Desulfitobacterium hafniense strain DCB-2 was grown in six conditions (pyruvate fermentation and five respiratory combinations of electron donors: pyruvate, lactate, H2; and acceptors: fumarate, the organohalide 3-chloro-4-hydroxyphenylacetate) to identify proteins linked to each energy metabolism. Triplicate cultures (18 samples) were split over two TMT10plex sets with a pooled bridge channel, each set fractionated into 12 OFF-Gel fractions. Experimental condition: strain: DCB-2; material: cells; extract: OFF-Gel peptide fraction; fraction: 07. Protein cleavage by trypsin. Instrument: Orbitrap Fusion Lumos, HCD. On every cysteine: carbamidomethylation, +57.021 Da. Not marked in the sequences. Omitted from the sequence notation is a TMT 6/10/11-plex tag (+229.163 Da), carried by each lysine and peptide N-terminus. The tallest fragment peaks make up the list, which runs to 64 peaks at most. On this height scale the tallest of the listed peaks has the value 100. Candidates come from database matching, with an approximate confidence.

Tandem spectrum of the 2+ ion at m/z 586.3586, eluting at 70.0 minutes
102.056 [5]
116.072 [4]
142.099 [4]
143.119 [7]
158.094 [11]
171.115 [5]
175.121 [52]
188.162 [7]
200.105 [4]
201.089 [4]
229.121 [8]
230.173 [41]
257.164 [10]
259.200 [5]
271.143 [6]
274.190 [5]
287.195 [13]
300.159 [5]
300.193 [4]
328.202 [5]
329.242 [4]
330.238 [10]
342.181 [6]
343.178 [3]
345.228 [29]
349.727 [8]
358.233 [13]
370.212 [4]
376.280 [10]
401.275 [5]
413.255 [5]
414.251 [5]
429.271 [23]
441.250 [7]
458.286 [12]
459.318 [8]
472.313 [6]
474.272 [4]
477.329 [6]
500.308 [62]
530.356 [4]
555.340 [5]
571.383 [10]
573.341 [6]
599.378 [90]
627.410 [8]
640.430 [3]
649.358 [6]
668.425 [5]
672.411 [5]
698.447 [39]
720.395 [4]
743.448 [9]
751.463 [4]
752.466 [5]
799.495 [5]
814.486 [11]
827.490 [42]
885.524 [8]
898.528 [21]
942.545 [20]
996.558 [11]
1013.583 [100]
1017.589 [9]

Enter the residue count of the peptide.
Its length is 10 residues.

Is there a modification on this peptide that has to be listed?
No, nothing to report.

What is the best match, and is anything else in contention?
GAAAVVEAVR
Assignment confidence: 0.99
Competing matches: n/a

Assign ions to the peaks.
175.121 (y1), 274.190 (y2), 345.228 (y3), 474.272 (y4), 573.341 (y5), 672.411 (y6), 743.448 (y7), 814.486 (y8), 885.524 (y9), 287.195 (b1), 358.233 (b2), 429.271 (b3), 500.308 (b4), 599.378 (b5), 698.447 (b6), 827.490 (b7), 898.528 (b8), 158.094 (y1-NH3), 257.164 (y2-NH3), 328.202 (y3-NH3), 259.200 (a1), 330.238 (a2), 401.275 (a3), 472.313 (a4), 571.383 (a5), 799.495 (a7), 143.119 (internal-AV-CO), 171.115 (internal-AV), 201.089 (internal-EA), 229.121 (internal-VE), 300.159 (internal-VEA), 102.056 (Imm-E), 230.173 (intact tag)

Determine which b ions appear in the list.
b1, b2, b3, b4, b5, b6, b7 and b8.

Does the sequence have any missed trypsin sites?
Missed cleavages: none.